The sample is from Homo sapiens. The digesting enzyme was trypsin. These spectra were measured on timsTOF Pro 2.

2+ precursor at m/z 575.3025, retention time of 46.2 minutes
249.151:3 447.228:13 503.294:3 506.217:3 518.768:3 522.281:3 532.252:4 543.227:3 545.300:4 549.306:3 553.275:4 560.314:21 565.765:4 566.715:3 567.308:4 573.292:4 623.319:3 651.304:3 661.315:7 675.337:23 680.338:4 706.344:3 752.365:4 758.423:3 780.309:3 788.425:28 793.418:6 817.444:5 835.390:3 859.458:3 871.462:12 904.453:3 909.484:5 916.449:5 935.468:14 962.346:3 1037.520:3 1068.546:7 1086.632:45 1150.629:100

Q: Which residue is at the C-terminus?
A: That is arginine (R).

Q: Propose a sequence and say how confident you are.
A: LTM[Oxidation]LDIASNR (confident)

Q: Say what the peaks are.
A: 447.228 = y4, 560.314 = y5, 675.337 = y6, 788.425 = y7, 935.468 = y8, 518.768 = y9++, 871.462 = y8-CH4SO

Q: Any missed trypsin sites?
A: Count: 0.